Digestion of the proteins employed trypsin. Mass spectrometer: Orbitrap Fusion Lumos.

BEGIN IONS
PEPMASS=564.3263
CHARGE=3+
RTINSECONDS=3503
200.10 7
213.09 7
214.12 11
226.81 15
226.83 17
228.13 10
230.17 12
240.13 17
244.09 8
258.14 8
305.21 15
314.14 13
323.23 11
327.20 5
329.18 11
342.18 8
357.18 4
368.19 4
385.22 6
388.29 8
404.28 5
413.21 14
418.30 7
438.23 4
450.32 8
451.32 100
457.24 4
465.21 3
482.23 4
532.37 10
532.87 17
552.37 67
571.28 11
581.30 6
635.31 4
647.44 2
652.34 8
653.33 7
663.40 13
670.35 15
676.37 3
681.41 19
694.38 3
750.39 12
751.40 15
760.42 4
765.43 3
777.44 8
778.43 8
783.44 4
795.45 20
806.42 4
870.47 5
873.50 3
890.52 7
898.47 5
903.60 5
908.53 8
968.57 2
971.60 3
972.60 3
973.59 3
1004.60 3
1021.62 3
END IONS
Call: ASVAQNVILNETK(+304.21)
Assignment confidence: 0.99
Other possibilities: none close
Modified residues: a TMTpro tag on K13
Formula: C67[13C]7H128N18[15N]2O24
Mass error: -0.9 ppm
Share of listed intensity explained: 66%
Bonds covered: 10 of 12
Precursor neutral mass: 1689.957 Da
Residues the ladder does not order: A1-V3
Fragment ions: y1 +K(+304.21) (451.32), y2 +T (552.37), y3 +E (681.41), y4 +N (795.45), y5 +L (908.53), y6 +I (1021.62), b3 +ASV (258.14), b4 +A (329.18), b5 +Q (457.24), b6 +N (571.28), b7 +V (670.35), b8 +I (783.44), y3-H2O (663.40), y4-H2O (777.44), y4-NH3 (778.43), y5-H2O (890.52), b3-H2O (240.13), b7-H2O (652.34), b7-NH3 (653.33), internal-AQ (200.10), internal-NV (214.12), internal-LN (228.13), internal-NE (244.09), internal-AQN (314.14), internal-NVI (327.20), internal-QNV (342.18), internal-LNE (357.18), internal-VAQN (413.21), cleaved tag (305.21)